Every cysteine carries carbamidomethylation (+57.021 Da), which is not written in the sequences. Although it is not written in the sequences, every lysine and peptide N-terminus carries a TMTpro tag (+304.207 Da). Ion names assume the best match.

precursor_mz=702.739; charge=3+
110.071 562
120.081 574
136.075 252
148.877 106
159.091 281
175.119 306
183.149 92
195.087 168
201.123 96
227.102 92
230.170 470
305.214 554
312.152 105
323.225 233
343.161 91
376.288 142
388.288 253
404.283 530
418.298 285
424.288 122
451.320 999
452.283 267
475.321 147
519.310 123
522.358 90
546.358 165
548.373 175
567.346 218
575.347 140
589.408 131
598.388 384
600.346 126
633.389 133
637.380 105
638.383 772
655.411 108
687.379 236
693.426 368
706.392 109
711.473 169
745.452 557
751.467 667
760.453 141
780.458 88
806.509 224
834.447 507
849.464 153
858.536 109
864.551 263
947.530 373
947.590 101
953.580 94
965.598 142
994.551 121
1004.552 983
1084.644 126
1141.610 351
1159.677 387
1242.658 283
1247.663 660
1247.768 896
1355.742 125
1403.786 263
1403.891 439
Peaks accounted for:
y1 +R	175.12
y6	600.35
y7 +S	687.38
y8 +F	834.45
y9 +I	947.53
y10 +G	1004.55
y11 +H	1141.61
y12 +T	1242.66
y13 +L	1355.74
b1 +V	404.28
b2 +Y	567.35
b3 +A	638.38
b4 +I	751.47
b5 +L	864.55
b6 +T	965.60
b8 +HG	1159.68
b6-H2O	947.59
b7-H2O	1084.64
a1	376.29
int. HG	195.09
int. IS	201.12
immonium H	110.07
immonium F	120.08
immonium Y	136.08
intact tag	305.21
Shortlist:
#1 VYAILTHGIFSGPAISR | 0.99
Modified residues: only the fixed ones | Chemical formula: C92[13C]7H157N23[15N]2O25 | Monoisotopic mass: 2105.1958 Da | Bonds covered: 12 of 16 | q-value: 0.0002 | Neutral mass: 2105.195 Da | Residues the ladder does not order: G12-S16

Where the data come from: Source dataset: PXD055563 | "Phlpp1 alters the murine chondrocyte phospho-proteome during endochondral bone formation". The sample was prepared from Mus musculus. Recorded for this sample: material: chondrocytes; extract: total protein (unenriched); fraction: 07. The sample was digested using trypsin. The instrument used was Orbitrap Fusion Lumos.